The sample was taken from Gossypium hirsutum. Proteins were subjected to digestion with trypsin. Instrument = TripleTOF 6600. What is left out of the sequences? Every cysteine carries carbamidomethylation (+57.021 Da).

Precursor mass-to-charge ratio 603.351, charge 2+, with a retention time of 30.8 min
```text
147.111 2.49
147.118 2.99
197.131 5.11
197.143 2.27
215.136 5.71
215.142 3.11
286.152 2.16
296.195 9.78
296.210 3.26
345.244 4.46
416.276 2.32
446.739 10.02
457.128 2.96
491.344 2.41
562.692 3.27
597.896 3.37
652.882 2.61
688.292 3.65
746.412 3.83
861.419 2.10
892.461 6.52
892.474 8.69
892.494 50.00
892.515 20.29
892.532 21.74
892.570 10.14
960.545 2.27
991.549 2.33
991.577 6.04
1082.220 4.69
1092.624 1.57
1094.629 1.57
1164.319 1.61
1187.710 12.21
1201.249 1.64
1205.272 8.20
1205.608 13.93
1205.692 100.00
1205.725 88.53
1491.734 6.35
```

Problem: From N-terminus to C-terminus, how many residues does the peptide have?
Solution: 11 amino acid residues.

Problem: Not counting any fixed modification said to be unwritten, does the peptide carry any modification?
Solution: Modifications to report: none.

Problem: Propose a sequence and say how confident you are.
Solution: ITVPQNHAVVK - 0.99

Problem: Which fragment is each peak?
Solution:
- y1, 147.111
- b2-18, 197.131
- b2, 215.142
- b3-18, 296.195
- y3, 345.244
- y8, 892.494
- b9, 960.545
- y9, 991.577
- y10, 1092.624

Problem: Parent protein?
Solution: Legumin B (LEGB, P09800), residues 436 to 446 (not unique: other genes encoding it, 2).

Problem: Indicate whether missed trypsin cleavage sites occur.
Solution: The peptide contains none.